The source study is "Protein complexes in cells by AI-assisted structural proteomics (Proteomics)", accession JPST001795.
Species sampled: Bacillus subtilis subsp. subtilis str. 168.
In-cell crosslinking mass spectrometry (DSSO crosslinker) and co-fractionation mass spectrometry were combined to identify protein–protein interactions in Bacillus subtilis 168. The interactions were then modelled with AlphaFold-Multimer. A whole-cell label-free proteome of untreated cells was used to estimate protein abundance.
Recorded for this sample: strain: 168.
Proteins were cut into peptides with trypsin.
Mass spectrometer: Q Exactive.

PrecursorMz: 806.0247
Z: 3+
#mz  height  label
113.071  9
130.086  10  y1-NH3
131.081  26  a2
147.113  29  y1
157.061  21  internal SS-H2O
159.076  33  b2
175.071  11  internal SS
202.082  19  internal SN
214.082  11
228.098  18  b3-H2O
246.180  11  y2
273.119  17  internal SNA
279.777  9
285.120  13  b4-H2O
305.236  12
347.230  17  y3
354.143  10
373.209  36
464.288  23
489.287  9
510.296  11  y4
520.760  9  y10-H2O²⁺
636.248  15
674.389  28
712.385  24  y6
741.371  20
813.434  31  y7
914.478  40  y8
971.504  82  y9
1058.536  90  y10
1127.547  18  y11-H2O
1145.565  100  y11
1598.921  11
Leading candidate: ASSGSSSSSSSSSNASSGTTTTYTVK (confidence 0.90)
Mods: none
Elemental formula: C93H154N28O47
Calculated mass: 2415.0521 Da
Precursor error: +0.1 ppm
Matched intensity: 77%
Bonds covered: 11 of 25
Order taken from the database: A1-S2, S3-A15